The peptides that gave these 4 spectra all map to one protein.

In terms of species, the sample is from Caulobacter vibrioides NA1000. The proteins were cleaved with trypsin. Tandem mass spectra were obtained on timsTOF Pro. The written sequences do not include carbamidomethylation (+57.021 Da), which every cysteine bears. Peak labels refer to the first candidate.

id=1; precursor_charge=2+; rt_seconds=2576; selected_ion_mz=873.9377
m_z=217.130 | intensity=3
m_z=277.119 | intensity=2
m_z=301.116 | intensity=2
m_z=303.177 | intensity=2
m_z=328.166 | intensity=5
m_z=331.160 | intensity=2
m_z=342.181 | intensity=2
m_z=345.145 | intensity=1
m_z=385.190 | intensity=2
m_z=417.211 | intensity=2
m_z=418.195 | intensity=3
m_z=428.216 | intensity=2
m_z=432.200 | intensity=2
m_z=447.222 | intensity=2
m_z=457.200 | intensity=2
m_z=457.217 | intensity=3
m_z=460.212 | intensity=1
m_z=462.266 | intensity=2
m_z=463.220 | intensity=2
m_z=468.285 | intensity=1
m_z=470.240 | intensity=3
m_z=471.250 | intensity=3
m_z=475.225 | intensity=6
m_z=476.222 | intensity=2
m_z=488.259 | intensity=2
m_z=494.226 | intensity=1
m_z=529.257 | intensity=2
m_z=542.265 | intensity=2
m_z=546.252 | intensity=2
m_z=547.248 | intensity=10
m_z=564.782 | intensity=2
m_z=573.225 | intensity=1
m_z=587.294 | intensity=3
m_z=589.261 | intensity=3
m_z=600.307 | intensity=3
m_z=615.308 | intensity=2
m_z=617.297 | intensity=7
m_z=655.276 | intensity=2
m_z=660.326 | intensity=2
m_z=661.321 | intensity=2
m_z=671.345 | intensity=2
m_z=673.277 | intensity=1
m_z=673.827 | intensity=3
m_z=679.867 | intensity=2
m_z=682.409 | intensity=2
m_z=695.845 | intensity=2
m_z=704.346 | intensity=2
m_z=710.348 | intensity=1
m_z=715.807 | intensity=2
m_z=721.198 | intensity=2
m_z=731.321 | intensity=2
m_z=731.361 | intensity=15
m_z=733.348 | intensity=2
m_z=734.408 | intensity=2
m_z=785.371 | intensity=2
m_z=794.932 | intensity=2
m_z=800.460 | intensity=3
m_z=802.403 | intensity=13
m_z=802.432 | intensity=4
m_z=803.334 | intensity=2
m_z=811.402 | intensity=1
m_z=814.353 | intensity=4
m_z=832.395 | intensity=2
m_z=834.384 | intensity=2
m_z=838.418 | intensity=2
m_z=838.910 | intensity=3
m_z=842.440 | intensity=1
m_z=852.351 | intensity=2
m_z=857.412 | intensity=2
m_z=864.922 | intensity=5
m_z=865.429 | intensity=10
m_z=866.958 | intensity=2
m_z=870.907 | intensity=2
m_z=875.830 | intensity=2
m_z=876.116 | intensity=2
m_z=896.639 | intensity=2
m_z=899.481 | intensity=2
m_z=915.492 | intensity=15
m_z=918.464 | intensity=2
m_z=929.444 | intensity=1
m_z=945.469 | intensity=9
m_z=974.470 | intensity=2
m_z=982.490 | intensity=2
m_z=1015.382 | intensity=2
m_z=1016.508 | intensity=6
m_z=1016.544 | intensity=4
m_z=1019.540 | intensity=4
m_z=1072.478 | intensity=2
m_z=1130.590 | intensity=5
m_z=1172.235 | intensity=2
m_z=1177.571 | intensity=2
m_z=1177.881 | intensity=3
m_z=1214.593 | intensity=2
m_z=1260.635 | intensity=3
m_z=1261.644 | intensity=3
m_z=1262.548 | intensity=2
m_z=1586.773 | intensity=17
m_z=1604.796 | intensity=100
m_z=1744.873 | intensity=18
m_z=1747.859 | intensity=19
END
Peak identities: 303.177 (y(3) +AGR), 547.248 (y(5) +ED), 660.326 (y(6) +L), 731.361 (y(7) +A), 802.403 (y(8) +A), 915.492 (y(9) +I), 1016.544 (y(10) +T), 1130.590 (y(11) +N), 1604.796 (y(15)), 838.418 (y(16)(2+) +A), 488.259 (b(5)), 617.297 (b(6) +E), 731.321 (b(7) +N), 832.395 (b(8) +T), 945.469 (b(9) +I), 1016.508 (b(10) +A), 785.371 (y(8)-17), 1586.773 (y(15)-18), 470.240 (b(5)-18), 864.922 (parent-18(2+)), 865.429 (parent-17(2+)), 277.119 (int FE), 417.211 (int APTF), 589.261 (int PTFEN)
Shortlist:
#1 AAPTFENTIAALEDAGR - 99%

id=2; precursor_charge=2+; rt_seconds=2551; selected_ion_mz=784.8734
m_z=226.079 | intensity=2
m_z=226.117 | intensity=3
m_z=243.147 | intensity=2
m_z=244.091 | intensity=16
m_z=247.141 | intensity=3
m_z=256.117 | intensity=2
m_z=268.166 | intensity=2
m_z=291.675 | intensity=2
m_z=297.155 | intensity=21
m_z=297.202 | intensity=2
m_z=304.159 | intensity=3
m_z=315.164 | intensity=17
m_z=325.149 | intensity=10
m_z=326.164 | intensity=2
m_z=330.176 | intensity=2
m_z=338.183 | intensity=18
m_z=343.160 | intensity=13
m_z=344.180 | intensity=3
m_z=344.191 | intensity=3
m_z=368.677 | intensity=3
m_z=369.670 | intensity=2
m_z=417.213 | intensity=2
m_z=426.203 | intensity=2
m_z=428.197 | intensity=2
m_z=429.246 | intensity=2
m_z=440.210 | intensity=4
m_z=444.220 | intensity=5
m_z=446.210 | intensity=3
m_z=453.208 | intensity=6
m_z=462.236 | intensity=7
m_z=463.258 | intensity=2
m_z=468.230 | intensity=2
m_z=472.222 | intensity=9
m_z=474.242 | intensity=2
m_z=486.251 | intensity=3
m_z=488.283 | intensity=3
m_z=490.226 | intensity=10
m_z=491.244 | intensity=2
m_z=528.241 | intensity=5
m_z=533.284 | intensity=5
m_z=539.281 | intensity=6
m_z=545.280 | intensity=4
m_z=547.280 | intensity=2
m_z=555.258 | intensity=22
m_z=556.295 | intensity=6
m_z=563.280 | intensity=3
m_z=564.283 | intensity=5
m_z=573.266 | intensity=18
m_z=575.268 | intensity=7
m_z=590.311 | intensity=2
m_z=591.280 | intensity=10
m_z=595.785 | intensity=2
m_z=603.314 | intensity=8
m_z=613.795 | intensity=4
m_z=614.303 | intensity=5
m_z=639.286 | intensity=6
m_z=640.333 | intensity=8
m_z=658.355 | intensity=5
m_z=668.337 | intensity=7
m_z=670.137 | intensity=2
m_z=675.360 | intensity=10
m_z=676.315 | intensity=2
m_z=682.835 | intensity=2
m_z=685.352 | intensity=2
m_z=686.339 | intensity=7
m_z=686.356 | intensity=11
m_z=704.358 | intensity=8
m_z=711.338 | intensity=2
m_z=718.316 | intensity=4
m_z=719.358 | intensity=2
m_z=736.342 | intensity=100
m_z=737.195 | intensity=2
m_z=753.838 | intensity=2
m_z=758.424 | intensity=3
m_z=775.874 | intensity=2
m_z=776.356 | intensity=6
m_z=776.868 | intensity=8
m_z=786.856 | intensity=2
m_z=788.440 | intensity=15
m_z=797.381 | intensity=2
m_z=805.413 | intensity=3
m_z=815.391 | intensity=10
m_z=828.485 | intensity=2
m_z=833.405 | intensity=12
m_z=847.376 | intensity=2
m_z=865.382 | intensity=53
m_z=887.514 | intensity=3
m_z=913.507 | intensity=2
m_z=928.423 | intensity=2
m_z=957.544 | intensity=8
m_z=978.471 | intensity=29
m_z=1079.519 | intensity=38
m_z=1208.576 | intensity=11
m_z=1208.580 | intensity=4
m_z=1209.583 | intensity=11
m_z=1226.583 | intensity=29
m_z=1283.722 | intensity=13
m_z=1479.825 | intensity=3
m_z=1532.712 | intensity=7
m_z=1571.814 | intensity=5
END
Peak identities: 338.183 (y(2) +YR), 453.208 (y(3) +D), 639.286 (y(4) +W), 736.342 (y(5) +P), 865.382 (y(6) +E), 978.471 (y(7) +L), 1079.519 (y(8) +T), 1226.583 (y(9) +F), 613.795 (y(9)(2+)), 244.091 (b(3) +EGG), 343.160 (b(4) +V), 490.226 (b(5) +F), 591.280 (b(6) +T), 704.358 (b(7) +L), 833.405 (b(8) +E), 847.376 (y(6)-18), 1208.576 (y(9)-18), 682.835 (y(11)-18(2+)), 711.338 (y(12)-18(2+)), 226.079 (b(3)-18), 325.149 (b(4)-18), 472.222 (b(5)-18), 573.266 (b(6)-18), 686.356 (b(7)-18), 815.391 (b(8)-18), 315.164 (a(4)), 462.236 (a(5)), 563.280 (a(6)), 805.413 (a(8)), 775.874 (parent-18(2+)), 776.356 (parent-17(2+)), 344.180 (int TLE), 614.303 (y(9)(2+) M+1), 1209.583 (y(9)-18 M+1)
Shortlist:
#1 EGGVFTLEPWDYR - 99%

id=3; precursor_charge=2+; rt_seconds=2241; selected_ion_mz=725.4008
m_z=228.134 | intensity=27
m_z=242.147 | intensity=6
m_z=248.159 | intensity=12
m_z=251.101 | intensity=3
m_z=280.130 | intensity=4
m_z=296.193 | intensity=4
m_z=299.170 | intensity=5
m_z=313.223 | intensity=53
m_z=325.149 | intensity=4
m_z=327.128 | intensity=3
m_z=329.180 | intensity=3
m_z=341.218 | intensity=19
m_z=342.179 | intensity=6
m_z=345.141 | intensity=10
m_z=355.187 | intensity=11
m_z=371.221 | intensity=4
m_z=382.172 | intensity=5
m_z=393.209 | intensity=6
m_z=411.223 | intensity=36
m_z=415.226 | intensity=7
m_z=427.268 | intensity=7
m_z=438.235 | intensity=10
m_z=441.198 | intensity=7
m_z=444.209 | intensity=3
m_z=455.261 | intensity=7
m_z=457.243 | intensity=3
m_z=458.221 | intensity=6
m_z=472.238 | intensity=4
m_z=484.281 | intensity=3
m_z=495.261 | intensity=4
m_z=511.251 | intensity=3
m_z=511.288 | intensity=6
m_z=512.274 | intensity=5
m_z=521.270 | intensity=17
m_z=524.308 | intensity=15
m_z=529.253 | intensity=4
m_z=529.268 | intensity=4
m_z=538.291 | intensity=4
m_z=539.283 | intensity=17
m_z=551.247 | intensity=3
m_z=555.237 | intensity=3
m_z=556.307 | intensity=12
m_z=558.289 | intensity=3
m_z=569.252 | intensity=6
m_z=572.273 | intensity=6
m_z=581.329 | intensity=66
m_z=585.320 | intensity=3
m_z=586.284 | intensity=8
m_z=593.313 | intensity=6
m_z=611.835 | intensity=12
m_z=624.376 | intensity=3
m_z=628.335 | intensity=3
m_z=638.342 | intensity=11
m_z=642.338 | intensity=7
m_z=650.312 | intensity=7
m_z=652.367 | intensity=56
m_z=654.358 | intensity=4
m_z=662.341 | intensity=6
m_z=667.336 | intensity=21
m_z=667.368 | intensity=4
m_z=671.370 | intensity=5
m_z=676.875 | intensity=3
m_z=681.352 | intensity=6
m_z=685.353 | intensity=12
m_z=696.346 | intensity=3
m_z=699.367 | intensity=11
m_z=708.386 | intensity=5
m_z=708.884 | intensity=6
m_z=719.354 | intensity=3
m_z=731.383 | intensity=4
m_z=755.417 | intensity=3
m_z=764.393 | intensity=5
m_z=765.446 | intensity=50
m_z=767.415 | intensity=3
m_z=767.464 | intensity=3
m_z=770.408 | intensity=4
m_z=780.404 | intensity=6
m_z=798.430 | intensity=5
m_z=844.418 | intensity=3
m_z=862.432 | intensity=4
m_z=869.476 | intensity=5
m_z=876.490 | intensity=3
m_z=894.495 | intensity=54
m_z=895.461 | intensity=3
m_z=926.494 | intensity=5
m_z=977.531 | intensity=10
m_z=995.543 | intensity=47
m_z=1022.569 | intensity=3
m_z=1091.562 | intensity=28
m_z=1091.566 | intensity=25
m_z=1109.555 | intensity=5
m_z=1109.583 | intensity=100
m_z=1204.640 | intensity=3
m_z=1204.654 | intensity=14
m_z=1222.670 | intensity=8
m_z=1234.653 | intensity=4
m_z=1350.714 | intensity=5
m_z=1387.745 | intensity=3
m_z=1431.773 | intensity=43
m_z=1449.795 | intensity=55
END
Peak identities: 248.159 (y(2) +TK), 411.223 (y(3) +Y), 524.308 (y(4) +L), 581.329 (y(5) +G), 652.367 (y(6) +A), 765.446 (y(7) +L), 894.495 (y(8) +E), 995.543 (y(9) +T), 1109.583 (y(10) +N), 1222.670 (y(11) +I), 611.835 (y(11)(2+)), 1350.714 (y(13) +GA), 228.134 (b(3) +VGA), 341.218 (b(4) +I), 455.261 (b(5) +N), 556.307 (b(6) +T), 685.353 (b(7) +E), 798.430 (b(8) +L), 869.476 (b(9) +A), 926.494 (b(10) +G), 393.209 (y(3)-18), 876.490 (y(8)-18), 977.531 (y(9)-18), 1091.566 (y(10)-18), 1204.654 (y(11)-18), 638.342 (y(12)-18(2+)), 438.235 (b(5)-17), 538.291 (b(6)-18), 539.283 (b(6)-17), 667.336 (b(7)-18), 313.223 (a(4)), 427.268 (a(5)), 1449.795 (parent), 299.170 (int AIN), 327.128 (int NTE-18), 329.180 (int INT), 345.141 (int NTE), 458.221 (int INTE)
Shortlist:
#1 VGAINTELAGLYTK - 99%

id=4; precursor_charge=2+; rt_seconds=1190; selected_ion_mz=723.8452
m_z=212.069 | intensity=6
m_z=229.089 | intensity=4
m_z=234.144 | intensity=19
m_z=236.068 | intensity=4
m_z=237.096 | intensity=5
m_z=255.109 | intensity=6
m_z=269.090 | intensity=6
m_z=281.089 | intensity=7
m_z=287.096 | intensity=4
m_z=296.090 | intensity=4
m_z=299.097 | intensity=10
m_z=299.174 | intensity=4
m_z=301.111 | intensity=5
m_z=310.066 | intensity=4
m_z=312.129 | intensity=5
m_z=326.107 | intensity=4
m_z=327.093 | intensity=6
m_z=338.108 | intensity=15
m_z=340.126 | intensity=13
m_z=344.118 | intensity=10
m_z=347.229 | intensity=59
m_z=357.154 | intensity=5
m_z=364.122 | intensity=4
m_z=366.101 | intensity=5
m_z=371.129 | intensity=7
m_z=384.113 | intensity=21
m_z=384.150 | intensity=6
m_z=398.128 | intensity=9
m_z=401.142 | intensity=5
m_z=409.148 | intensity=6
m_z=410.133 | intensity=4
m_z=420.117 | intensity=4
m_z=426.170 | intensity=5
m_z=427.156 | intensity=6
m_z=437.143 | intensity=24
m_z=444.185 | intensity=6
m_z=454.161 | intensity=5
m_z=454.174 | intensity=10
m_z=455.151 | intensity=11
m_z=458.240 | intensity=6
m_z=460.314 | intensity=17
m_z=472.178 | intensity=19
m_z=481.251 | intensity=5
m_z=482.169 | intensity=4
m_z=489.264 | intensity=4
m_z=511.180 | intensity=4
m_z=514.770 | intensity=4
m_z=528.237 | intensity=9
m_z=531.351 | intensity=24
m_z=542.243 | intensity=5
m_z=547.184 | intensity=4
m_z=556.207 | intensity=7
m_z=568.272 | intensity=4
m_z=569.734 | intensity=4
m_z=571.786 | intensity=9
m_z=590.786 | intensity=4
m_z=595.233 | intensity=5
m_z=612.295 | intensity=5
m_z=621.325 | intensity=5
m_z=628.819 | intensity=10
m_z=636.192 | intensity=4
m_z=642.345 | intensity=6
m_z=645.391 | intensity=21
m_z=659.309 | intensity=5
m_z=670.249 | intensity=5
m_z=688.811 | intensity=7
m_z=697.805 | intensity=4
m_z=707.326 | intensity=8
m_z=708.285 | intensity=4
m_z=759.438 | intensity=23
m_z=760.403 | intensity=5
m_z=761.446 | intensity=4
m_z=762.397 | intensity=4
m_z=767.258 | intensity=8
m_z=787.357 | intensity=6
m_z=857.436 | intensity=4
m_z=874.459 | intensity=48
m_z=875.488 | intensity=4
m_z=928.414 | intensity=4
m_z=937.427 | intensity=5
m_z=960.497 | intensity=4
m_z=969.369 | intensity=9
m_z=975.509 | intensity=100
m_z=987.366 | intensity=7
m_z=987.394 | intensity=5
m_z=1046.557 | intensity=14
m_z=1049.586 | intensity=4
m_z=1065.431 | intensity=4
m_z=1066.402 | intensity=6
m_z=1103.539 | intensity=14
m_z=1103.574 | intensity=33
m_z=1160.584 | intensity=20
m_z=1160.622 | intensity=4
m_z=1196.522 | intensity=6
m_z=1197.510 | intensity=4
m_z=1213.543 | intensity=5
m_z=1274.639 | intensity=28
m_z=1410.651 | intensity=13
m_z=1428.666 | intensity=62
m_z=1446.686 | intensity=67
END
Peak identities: 234.144 (y(2) +SK), 347.229 (y(3) +I), 460.314 (y(4) +I), 531.351 (y(5) +A), 645.391 (y(6) +N), 759.438 (y(7) +N), 874.459 (y(8) +D), 975.509 (y(9) +T), 1046.557 (y(10) +A), 1103.574 (y(11) +G), 1160.584 (y(12) +G), 1274.639 (y(13) +N), 287.096 (b(3) +GDN), 344.118 (b(4) +G), 401.142 (b(5) +G), 472.178 (b(6) +A), 987.366 (b(11)), 1213.543 (b(13) +II), 857.436 (y(8)-17), 514.770 (y(10)-18(2+)), 571.786 (y(12)-18(2+)), 628.819 (y(13)-18(2+)), 269.090 (b(3)-18), 326.107 (b(4)-18), 327.093 (b(4)-17), 384.113 (b(5)-17), 454.174 (b(6)-18), 455.151 (b(6)-17), 556.207 (b(7)-17), 670.249 (b(8)-18), 969.369 (b(11)-18), 1196.522 (b(13)-17), 444.185 (a(6)), 1446.686 (parent)
Shortlist:
#1 GDNGGATDNNAIISK - 99%

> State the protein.
Peptidyl-dipeptidase DCP (CCNA_03816, A0A0H3CG38).

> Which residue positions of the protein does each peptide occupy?
AAPTFENTIAALEDAGR (77-93), VGAINTELAGLYTK (184-197), GDNGGATDNNAIISK (274-288), EGGVFTLEPWDYR (350-362).

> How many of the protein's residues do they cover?
Residues covered: 59; residues in the protein: 708; coverage: 8%.